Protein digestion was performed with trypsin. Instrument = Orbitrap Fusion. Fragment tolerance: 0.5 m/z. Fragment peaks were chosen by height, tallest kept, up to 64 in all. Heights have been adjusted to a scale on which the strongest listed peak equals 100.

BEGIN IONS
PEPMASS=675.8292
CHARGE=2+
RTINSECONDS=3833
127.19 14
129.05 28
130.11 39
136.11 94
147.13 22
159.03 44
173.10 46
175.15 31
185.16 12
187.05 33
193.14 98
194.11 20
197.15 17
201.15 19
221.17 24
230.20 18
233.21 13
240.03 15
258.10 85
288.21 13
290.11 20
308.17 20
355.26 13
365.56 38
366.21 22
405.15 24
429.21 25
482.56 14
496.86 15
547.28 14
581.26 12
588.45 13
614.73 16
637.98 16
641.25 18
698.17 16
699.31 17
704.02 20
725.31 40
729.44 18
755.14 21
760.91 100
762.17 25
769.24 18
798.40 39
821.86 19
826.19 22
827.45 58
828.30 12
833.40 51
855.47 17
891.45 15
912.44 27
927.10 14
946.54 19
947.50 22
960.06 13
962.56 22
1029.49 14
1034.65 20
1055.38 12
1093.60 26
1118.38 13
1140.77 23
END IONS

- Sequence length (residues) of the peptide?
  The peptide is 12 residues long.

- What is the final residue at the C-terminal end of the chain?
  Lysine, i.e. K.

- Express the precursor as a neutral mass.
  Multiplying (m/z − 1.00728) by 2 gives a neutral mass of 1349.644 Da.

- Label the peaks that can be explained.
  147.13 [y1] | 429.21 [y4] | 308.17 [y6 2+] | 833.40 [y8] | 946.54 [y9] | 1093.60 [y10] | 547.28 [y10 2+] | 258.10 [b2] | 405.15 [b3] | 129.05 [y1-H2O] | 130.11 [y1-NH3] | 240.03 [b2-H2O] | 230.20 [a2] | 159.03 [imm(W)]

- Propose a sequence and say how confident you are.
  1. AWFLAM[+15.9949]EGPANK, probability 99%

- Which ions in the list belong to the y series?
  y1, y4, y6, y8, y9 and y10.

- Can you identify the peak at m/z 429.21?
  Identity of m/z 429.21: y4 - the last 4 residues (PANK), charge 1+.

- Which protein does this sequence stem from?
  Uncharacterized protein (MSMEG_4476, A0R0R1), residues 2 to 13.

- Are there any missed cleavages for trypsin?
  No site was missed.